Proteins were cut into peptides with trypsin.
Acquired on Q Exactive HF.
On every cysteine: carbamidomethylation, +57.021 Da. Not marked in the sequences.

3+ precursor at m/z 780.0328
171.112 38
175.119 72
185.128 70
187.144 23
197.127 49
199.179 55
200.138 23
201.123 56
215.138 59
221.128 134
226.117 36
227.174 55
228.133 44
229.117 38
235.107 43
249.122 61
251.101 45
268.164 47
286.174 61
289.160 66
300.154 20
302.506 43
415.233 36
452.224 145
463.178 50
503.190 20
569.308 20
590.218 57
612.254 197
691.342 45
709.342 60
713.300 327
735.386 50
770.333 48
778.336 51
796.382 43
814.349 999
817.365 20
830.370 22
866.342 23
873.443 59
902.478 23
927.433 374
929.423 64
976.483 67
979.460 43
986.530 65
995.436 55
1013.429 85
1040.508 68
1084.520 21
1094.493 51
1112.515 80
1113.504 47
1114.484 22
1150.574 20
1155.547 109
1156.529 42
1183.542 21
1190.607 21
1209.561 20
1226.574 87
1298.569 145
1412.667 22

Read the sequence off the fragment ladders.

The precursor sits at m/z 780.0328 with charge 3+, so the neutral mass is 2337.077 Da.

The y series goes from the C-terminus, and its starting value is water plus a proton (19.018):
y1 175.119: +156.101 = R
y 289.160: +114.041 = a gap consistent with N, or G + G
y 452.224: +163.064 = Y
y 612.254: +160.030 = C(+57.02)
y 713.300: +101.046 = T
y 814.349: +101.049 = T
y 927.433: +113.084 = L/I
y 1040.508: +113.075 = L/I
y 1155.547: +115.039 = D
y 1226.574: +71.027 = A
From the last y ion to the intact peptide (MH+): 1111.51 = a gap of unknown composition

The b series goes from the N-terminus, and its starting value is a proton (1.007):
b2 185.128: +184.121 = a gap consistent with A + L/I
b3 286.174: +101.046 = T
b 709.342: +423.168 = a gap of unknown composition
b 796.382: +87.040 = S
b 1013.429: +217.047 = a gap consistent with C(+57.02) + G
b 1112.515: +99.086 = V
b 1183.542: +71.027 = A
b 1298.569: +115.027 = D

These singly charged ions give only part of the sequence: [184.121 Da]T[423.168 Da]S[217.047 Da]VADLLTTCY[114.041 Da]R. Leu and Ile weigh the same, so both are written L.

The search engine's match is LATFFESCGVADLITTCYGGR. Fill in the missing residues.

Gap 184.121 -> LA (184.121)
Gap 423.168 -> FFE (423.179)
Gap 217.047 -> C(+57.02)G (217.052)
Gap 114.041 -> GG (114.043)
Its calculated mass is 2337.077 Da, and the precursor gives 2337.077.

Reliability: 0.99
Interpreted peaks:
y1: 175.119
y3: 289.160
y4: 452.224
y5: 612.254
y6: 713.300
y7: 814.349
y8: 927.433
y9: 1040.508
y10: 1155.547
y11: 1226.574
b2: 185.128
b3: 286.174
b6: 709.342
b7: 796.382
b9: 1013.429
b10: 1112.515
b11: 1183.542
b12: 1298.569
y11-NH3: 1209.561
b3-H2O: 268.164
b4-H2O: 415.233
b6-H2O: 691.342
b9-H2O: 995.436
b10-H2O: 1094.493
int VA: 171.112
int IT-CO: 187.144
int IT-H2O: 197.127
int LI-CO: 199.179
int DL-CO: 201.123
int IT: 215.138
int TF-CO: 221.128
int LI: 227.174
int GVA: 228.133
int DL: 229.117
int TF: 249.122
int ADL: 300.154